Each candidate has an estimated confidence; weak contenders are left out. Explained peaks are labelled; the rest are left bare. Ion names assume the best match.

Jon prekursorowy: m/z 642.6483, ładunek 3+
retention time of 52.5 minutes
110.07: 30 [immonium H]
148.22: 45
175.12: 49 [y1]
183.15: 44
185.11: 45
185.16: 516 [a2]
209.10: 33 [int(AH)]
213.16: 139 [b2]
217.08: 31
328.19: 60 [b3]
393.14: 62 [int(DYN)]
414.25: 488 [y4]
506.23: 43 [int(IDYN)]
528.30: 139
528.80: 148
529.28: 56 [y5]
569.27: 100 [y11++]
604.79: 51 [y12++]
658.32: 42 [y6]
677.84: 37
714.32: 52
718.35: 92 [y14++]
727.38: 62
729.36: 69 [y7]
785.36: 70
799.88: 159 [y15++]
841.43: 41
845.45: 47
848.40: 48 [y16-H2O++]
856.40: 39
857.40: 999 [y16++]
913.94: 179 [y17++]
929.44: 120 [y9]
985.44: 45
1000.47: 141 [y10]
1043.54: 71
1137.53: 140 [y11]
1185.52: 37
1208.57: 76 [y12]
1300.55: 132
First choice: VIDYNLAHAAEAEDPAAR
Confidence: confident, 99%
Other contenders: -
Modifications: none; Theoretical neutral mass: 1924.9279 Da; Error: -2.5 ppm; Intensity explained: 77%; Bonds covered: 13 of 17; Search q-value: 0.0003; Neutral mass: 1924.923 Da; Stretches of unproven order: N5-L6, A10-E11, P15-A17

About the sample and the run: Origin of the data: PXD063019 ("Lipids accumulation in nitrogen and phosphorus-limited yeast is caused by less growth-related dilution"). Species in the dataset: Yarrowia lipolytica and Rhodotorula toruloides. Experimental condition: strain: IFO0880; material: cells; method: label-free data-dependent acquisition, Orbitrap Fusion Lumos. Protein cleavage by trypsin. Fragmentation method: HCD.